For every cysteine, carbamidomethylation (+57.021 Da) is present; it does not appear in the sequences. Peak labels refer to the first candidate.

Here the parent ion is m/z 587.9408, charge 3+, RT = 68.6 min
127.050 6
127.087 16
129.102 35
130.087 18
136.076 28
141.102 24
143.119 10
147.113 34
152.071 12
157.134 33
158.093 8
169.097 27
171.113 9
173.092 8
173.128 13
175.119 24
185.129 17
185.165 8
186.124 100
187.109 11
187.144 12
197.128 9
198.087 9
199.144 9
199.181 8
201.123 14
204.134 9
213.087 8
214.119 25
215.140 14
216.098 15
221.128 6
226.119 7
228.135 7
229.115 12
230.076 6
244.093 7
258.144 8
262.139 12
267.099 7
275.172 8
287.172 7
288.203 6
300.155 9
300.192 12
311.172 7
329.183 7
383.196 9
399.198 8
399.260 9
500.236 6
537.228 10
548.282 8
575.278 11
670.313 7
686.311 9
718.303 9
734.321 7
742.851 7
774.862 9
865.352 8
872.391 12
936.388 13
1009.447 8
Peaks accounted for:
147.11 → y1 +K
262.14 → y2 +D
399.20 → y3 +H
500.24 → y4 +T
734.32 → y6 +SM[+15.9949]
865.35 → y7 +M
936.39 → y8 +A
537.23 → y9 2+ +H
718.30 → y12 2+ +TNF
774.86 → y13 2+ +L
214.12 → b2 +NV
129.10 → y1-H2O
130.09 → y1-NH3
670.31 → y6-CH4SO
872.39 → y8-CH4SO
1009.45 → y9-CH4SO
686.31 → y12-CH4SO 2+
742.85 → y13-CH4SO 2+
186.12 → a2
311.17 → internal LTN-H2O
329.18 → internal LTN
Potential peptides:
* NVLTNFHAMSM[+15.9949]THDK [0.90]
* NVLTNFHAM[+15.9949]SMTHDK [0.10]
Same sequence; the site is what is uncertain.
Formula: C74H116N22O24S2 | Monoisotopic mass: 1760.7974 Da | Precursor error: +1.8 ppm | Backbone bonds with an ion: 10 of 14

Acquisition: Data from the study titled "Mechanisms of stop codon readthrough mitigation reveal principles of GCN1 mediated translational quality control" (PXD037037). Species in the dataset: Caenorhabditis elegans and Homo sapiens. Proteins were proteolysed with trypsin. The mass spectrometer used was Q Exactive HF, with HCD as the fragmentation method.